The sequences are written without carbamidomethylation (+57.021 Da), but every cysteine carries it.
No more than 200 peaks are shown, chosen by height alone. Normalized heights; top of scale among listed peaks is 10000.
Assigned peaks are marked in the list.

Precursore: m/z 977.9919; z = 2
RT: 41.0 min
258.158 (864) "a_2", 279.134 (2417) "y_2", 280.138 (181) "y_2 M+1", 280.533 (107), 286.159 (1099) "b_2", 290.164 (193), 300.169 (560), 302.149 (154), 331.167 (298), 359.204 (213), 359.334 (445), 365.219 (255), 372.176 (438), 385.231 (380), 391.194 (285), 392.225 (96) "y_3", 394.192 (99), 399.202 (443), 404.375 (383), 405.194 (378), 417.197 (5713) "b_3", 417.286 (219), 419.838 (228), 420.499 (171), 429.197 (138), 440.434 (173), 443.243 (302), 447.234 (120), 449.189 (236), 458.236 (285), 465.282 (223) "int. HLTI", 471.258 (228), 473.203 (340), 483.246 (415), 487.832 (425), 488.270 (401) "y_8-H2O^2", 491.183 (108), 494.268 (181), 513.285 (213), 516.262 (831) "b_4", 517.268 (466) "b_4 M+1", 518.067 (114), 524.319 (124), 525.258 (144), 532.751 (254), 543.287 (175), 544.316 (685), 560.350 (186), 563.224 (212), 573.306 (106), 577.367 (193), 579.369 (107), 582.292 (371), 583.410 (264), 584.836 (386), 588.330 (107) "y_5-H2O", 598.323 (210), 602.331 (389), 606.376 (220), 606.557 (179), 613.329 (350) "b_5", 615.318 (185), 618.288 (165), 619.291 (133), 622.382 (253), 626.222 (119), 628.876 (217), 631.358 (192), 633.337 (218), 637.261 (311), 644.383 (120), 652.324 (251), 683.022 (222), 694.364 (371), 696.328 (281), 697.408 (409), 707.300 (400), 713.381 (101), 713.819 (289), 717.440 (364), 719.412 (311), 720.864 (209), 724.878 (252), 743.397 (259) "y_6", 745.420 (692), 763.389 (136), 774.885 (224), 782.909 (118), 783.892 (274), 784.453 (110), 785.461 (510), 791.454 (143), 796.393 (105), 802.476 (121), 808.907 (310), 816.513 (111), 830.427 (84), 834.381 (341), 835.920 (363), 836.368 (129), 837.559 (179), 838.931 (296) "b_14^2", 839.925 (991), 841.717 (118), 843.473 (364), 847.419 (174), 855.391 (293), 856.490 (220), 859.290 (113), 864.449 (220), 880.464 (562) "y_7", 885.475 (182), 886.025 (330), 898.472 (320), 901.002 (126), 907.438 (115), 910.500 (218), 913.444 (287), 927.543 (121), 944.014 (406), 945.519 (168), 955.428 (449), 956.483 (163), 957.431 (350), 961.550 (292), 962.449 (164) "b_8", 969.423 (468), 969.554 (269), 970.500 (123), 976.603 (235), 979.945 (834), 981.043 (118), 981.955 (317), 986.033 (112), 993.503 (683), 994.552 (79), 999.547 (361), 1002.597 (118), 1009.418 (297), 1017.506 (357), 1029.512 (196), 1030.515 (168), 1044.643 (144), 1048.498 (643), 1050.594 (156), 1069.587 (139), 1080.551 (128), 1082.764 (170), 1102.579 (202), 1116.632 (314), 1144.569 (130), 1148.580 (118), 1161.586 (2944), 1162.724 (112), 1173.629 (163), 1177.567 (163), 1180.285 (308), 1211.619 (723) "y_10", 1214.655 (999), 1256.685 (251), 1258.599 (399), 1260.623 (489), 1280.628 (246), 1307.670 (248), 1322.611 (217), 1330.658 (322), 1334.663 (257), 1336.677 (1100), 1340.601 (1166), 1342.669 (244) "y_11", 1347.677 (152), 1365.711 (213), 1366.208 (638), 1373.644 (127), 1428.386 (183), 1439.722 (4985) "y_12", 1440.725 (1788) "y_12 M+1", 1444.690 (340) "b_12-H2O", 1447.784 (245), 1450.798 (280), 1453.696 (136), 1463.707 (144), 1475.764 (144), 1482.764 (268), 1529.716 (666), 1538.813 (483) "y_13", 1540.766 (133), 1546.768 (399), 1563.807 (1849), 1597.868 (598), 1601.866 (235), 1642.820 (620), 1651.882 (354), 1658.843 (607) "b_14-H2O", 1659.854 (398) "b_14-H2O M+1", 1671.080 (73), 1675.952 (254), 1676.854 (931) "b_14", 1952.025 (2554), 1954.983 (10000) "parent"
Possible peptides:
#1 WVMVPMMSLHHLTIPY	99%
Mods: none | Molecular formula: C92H139N21O20S3 | Calculated monoisotopic mass: 1953.9667 Da | Precursor mass error: +1.3 ppm | Share of listed intensity explained: 39% | Cleavages seen: 10 of 15 | Termini: one end was not made by the enzyme | Residues the ladder does not order: W1-V2, M7-S8, H11-T13, P15-Y16

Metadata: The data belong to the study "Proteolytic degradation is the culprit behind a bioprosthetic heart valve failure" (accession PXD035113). Sample from Homo sapiens. The enzyme used for digestion was trypsin. For these measurements the instrument was maXis.